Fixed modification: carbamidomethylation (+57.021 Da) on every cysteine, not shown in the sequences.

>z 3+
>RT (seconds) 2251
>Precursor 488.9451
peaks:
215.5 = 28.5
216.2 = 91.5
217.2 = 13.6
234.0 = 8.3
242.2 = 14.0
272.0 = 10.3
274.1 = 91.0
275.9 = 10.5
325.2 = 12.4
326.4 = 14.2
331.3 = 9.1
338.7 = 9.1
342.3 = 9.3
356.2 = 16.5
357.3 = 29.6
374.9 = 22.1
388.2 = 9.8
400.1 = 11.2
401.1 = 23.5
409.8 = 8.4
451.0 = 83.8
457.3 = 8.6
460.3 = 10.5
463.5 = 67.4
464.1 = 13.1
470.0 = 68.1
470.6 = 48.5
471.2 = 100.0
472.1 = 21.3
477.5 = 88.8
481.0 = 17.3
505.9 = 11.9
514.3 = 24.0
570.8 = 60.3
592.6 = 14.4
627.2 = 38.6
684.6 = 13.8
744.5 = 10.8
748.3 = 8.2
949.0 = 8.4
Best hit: NPLIDDIIGNKPR (0.90)
Mods: none; Molecular formula: C64H109N19O20; Theoretical neutral mass: 1463.8096 Da; Mass error: +2.6 ppm; Species: Trichococcus patagoniensis; Neutral mass: 1463.813 Da; Stretches of unproven order: I4-N10, P12-R13
Annotation: 272.0: y2, 325.2: b3, 400.1: y3, 451.0: y12+++, 514.3: y4 or y9++, 570.8: y10++, 627.2: y11++

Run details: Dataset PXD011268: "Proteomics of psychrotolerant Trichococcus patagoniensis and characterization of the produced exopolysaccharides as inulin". The analysed material came from Trichococcus patagoniensis. Sample conditions: strain: DSM 18806T; material: cells; treatment: growth at 30 °C; extract: French press lysate, in-gel tryptic digest; fraction: gel slice c. Peptides were generated by digestion with trypsin. MS2 spectra: CID, acquired on LTQ Orbitrap. Fragment m/z values are accurate only to about 0.5.